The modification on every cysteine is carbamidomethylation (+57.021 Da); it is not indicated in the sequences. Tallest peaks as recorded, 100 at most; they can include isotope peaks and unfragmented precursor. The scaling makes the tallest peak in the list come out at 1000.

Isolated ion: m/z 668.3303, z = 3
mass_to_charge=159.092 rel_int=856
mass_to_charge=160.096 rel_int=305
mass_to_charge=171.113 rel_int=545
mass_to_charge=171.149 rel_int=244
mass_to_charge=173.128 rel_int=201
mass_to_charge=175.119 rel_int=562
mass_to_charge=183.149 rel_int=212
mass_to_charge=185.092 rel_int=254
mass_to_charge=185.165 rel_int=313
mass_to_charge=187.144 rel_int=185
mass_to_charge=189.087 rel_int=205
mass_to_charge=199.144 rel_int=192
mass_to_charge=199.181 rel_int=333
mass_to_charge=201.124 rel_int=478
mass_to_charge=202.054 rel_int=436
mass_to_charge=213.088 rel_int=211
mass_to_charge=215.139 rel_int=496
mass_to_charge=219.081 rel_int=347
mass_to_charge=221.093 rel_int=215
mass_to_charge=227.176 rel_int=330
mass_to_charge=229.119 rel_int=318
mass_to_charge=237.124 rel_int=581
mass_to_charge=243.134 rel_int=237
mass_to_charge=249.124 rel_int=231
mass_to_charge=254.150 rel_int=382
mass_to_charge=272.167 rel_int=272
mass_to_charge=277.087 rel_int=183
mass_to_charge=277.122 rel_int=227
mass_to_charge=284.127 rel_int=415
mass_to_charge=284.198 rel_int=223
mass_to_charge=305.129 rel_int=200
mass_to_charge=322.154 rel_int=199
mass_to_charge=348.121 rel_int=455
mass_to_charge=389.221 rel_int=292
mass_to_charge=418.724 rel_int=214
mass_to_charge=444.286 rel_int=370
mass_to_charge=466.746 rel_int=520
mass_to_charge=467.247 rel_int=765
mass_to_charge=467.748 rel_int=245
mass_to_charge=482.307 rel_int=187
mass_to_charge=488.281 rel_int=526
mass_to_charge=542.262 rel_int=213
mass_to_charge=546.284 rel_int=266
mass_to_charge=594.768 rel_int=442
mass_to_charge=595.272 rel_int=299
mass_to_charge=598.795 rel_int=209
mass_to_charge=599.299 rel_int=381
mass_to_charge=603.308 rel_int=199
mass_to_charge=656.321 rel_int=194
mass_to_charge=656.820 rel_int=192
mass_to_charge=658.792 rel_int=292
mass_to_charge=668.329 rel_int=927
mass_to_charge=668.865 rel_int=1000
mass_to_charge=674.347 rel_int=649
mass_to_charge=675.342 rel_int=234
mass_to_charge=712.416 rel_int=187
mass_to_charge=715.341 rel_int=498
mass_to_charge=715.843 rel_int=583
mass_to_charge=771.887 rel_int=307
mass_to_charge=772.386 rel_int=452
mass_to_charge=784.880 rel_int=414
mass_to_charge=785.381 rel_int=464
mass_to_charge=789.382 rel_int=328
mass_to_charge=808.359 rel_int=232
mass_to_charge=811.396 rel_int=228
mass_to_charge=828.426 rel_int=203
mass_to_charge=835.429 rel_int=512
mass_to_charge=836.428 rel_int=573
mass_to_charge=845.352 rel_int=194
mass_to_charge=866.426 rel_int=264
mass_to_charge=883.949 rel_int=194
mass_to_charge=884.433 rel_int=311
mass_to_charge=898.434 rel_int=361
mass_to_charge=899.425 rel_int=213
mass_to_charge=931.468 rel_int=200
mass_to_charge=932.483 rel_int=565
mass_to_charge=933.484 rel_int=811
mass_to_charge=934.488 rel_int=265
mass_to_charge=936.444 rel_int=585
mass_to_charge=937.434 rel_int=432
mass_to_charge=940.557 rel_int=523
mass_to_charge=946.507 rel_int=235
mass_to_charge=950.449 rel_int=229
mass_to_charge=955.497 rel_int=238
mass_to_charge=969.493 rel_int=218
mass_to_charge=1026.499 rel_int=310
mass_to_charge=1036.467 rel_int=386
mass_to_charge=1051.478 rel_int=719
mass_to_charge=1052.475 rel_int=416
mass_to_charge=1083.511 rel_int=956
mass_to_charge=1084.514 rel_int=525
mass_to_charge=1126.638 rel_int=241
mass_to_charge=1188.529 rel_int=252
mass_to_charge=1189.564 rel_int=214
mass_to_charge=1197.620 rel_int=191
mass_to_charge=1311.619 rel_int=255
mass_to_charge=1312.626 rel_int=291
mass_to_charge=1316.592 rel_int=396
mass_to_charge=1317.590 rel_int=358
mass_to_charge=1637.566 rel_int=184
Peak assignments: y1 = 175.119, b2 = 219.081, b3-CH4SO = 284.127, int. ILG = 284.198, b3 = 348.121, y4 = 488.281, y10++ = 594.768, y10++ M+1 = 595.272, b11-H2O++ = 598.795, y5 = 603.308, y12++ = 658.792, precursor+++ = 668.329, y6 = 674.347, y13++ = 715.341, y13++ M+1 = 715.843, y14++ = 771.887, y14++ M+1 = 772.386, y7 = 789.382, y15++ = 828.426, y16-H2O++ = 883.949, y16-NH3++ = 884.433, y8 = 936.444, y9 = 1051.478, y9 M+1 = 1052.475, y10 = 1188.529, b12-H2O = 1311.619, b12-H2O M+1 = 1312.626, y12 = 1316.592, y12 M+1 = 1317.590
Candidates:
1) AM(ox)EIILGAHDFDADLAER [90%]
Modified residues: oxidation on M2; Chemical formula: C86H135N23O30S; Monoisotopic mass: 2001.9466 Da; Precursor mass error: +11.2 ppm; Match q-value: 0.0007; Order not fixed by the main ion series: A1-M2, G7-A8, L15-E17

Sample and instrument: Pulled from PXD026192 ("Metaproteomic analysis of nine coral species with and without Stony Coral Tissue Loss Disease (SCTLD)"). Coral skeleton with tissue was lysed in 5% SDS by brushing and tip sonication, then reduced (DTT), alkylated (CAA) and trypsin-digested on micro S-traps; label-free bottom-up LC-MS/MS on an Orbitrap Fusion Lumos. The sample: organism: Colpophyllia natans; material: coral nubbin (tissue with skeleton). The enzyme used for digestion was trypsin. The instrument in this experiment was Orbitrap Fusion Lumos.